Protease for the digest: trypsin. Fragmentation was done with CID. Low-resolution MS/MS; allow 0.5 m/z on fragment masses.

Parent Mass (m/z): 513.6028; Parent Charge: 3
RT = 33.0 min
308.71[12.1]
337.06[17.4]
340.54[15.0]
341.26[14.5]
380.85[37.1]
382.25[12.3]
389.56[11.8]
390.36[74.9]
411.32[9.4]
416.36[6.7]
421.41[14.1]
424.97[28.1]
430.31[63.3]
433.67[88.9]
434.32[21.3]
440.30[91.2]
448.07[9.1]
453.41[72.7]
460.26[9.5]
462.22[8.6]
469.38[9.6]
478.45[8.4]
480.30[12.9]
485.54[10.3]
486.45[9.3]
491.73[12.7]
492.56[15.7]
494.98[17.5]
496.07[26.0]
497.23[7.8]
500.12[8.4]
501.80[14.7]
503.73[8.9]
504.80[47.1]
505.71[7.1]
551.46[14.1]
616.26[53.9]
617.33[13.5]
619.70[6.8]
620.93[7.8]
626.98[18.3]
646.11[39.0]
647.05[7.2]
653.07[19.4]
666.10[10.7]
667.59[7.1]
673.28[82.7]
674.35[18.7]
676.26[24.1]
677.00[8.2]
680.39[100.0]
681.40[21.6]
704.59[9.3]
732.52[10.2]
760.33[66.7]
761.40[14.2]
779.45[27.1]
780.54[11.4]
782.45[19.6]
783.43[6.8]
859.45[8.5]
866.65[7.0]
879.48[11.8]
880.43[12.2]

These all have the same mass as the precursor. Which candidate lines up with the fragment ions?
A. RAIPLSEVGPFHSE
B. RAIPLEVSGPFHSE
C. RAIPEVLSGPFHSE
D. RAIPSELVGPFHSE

Option B. The b and y ion matches total 11 for A, 19 for B, 16 for C and 10 for D.

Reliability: 99%
Matched peaks: {"680.39": "b6", "433.67": "b8²⁺", "673.28": "y6", "390.36": "b7²⁺", "453.41": "b9-H2O²⁺", "760.33": "y7", "430.31": "y8²⁺", "616.26": "y5", "380.85": "y7²⁺", "779.45": "b7", "681.40": "b6+i", "653.07": "b12²⁺", "674.35": "y6+i", "494.98": "y9²⁺", "341.26": "b3", "761.40": "y7+i", "551.46": "y10²⁺ or b5", "617.33": "y5+i", "780.54": "b7+i", "462.22": "b9²⁺", "859.45": "y8", "866.65": "b8"}